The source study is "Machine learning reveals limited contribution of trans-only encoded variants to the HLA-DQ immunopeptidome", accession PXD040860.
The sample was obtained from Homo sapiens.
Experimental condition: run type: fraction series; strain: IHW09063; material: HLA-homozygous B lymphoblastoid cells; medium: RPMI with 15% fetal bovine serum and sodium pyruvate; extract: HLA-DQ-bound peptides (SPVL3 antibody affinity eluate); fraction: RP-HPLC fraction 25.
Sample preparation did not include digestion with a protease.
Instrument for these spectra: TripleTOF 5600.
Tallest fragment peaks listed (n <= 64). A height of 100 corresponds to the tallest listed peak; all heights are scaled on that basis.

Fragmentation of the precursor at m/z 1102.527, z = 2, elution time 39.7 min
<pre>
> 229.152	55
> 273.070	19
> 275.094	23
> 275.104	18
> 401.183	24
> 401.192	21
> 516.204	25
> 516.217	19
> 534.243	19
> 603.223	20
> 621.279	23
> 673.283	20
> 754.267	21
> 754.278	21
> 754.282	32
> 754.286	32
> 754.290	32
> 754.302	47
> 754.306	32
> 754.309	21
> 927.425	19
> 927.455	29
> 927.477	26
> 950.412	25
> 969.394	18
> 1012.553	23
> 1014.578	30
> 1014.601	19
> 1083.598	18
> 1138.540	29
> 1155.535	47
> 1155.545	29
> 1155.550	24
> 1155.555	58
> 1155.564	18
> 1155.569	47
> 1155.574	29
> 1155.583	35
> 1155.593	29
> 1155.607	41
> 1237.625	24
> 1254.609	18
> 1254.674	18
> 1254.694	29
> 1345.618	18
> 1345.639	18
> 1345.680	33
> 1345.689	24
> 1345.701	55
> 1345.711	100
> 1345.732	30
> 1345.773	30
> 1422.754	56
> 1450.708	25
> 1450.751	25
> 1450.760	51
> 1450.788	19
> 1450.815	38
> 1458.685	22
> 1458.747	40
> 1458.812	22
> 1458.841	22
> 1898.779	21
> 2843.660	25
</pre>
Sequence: REDDNIAIIDVPVPSFSDSD
Confidence in the match: 90%
Runners-up: none
PTMs: none | Elemental formula: C94H146N24O37 | Theoretical neutral mass: 2203.0281 Da | Matched intensity: 14% | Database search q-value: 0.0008 | Source protein: Integral membrane protein 2A (ITM2A, O43736) | Position in protein: 118-137 | Taxon: Homo sapiens | Precursor neutral mass: 2203.039 Da
Annotated peaks:
y7 754.29
y9 +PV 950.41
b3 +RED 401.18
b4 +D 516.20
b8 927.46
b10 +ID 1155.56
b13 +VPV 1450.75
b10-NH3 1138.54
a13 1422.75